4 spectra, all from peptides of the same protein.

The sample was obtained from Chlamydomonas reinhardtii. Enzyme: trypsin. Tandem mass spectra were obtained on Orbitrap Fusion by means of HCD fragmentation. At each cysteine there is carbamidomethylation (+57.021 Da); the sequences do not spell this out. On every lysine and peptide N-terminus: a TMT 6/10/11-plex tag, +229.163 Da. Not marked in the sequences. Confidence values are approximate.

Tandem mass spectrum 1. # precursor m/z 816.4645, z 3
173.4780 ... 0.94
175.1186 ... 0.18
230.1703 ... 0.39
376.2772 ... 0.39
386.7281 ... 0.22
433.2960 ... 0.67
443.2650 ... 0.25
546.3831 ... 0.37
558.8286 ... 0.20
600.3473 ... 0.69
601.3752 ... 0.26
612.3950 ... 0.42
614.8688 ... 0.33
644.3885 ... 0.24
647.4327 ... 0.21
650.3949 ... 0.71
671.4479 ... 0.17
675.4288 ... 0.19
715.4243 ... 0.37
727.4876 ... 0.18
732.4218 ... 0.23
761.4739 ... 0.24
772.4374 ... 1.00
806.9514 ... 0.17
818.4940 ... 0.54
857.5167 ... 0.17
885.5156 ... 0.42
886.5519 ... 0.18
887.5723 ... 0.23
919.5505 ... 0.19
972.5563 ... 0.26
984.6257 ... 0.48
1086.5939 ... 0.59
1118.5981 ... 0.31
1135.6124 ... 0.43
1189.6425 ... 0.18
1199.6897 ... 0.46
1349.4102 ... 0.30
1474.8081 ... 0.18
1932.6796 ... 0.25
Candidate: ELTAAGLSNLIDTTGNTIGK
Confidence in the match: 99%
What each peak is: 230.1703 (cleaved tag), 376.2772 (y(1)), 433.2960 (y(2)), 546.3831 (y(3)), 644.3885 (b(4)), 647.4327 (y(4)), 715.4243 (b(5)), 761.4739 (y(5)), 772.4374 (b(6)), 818.4940 (y(6)), 885.5156 (b(7)), 919.5505 (y(7)), 972.5563 (b(8)), 1086.5939 (b(9)), 1118.5981 (y(9)-NH3), 1135.6124 (y(9)), 1199.6897 (b(10))

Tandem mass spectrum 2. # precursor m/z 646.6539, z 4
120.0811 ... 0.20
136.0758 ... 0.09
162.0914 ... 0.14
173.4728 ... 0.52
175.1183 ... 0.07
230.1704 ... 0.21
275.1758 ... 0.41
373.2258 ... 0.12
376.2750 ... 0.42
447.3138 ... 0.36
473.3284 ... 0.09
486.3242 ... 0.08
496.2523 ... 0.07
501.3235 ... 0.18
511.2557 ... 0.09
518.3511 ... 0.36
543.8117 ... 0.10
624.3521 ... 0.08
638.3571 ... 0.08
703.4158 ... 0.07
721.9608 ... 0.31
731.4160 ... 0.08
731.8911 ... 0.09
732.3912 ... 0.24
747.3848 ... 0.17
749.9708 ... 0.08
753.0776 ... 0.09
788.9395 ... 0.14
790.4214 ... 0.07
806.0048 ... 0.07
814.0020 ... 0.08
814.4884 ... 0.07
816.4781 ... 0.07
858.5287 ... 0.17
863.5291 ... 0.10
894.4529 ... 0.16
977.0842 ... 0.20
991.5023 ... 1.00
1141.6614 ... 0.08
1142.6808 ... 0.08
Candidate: ATVFPLVQKPALNDLAAK
Confidence in the match: 99%
What each peak is: 120.0811 (imm(F)), 230.1704 (cleaved tag), 376.2750 (y(1)), 447.3138 (y(2)), 473.3284 (a(3)), 501.3235 (b(3)), 518.3511 (y(3)), 721.9608 (b(9)++), 749.9708 (y(10)++), 806.0048 (b(11)++), 814.0020 (y(11)++), 858.5287 (b(6)), 863.5291 (y(12)++), 977.0842 (b(14)++)

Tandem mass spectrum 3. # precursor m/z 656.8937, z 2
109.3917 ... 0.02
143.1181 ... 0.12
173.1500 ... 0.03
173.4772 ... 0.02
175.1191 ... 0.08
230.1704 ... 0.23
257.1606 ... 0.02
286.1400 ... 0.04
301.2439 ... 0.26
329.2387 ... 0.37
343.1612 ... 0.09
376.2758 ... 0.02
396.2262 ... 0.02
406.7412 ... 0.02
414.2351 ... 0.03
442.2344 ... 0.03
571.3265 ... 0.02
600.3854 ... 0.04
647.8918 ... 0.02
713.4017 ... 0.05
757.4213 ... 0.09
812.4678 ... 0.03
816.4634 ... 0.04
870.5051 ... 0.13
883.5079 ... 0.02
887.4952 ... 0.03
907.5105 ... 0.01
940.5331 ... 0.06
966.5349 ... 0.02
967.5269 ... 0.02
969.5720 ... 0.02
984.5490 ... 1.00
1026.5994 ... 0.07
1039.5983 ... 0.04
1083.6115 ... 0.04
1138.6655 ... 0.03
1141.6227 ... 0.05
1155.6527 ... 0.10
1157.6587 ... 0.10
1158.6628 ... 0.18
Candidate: VPASEVAGVVR
Confidence in the match: 99%
What each peak is: 175.1191 (y(1)), 230.1704 (cleaved tag), 257.1606 (y(2)-NH3), 301.2439 (a(1)), 329.2387 (b(1)), 600.3854 (y(6)), 647.8918 (p-H2O++), 713.4017 (b(5)), 812.4678 (b(6)), 816.4634 (y(8)), 883.5079 (b(7)), 887.4952 (y(9)), 940.5331 (b(8)), 966.5349 (y(10)-H2O), 967.5269 (y(10)-NH3), 984.5490 (y(10)), 1039.5983 (b(9)), 1138.6655 (b(10))

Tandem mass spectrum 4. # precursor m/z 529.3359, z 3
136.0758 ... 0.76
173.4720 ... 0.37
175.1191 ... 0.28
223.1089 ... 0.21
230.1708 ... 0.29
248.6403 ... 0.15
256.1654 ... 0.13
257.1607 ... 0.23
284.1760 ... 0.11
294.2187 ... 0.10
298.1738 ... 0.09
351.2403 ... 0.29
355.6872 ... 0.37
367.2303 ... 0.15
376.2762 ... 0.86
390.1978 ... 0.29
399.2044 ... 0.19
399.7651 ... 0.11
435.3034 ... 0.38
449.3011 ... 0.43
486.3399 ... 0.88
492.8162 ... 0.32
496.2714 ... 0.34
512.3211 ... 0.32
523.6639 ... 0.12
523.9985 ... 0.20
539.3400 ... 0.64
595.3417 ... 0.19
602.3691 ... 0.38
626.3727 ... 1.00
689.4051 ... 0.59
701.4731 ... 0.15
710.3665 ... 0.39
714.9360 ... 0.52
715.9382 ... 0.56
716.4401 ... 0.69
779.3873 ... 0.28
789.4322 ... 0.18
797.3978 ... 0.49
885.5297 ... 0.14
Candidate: KNPVSPEK
Confidence in the match: 99%
What each peak is: 230.1708 (cleaved tag), 294.2187 (b(1)++), 351.2403 (b(2)++), 376.2762 (y(1)), 399.7651 (b(3)++), 449.3011 (b(4)++), 492.8162 (b(5)++), 523.6639 (p-NH3+++), 523.9985 (p-NH3+++ iso1), 602.3691 (y(3)), 689.4051 (y(4)), 701.4731 (b(2)), 885.5297 (y(6))
Likely also present: HEVDSYSYK, charge 3, m/z 529.28; its peaks: 496.2714 (b(2)), 539.3400 (y(2)), 595.3417 (b(3)), 626.3727 (y(3)), 710.3665 (b(4)), 789.4322 (y(4)), 797.3978 (b(5))

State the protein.
Glycine--tRNA ligase (CHLRE_05g233800v5, A0A2K3DRT1).

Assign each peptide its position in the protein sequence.
KNPVSPEK (186-193), ATVFPLVQKPALNDLAAK (576-593), ELTAAGLSNLIDTTGNTIGK (597-616), VPASEVAGVVR (656-666).

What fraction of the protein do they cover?
57 of 692 residues (8%).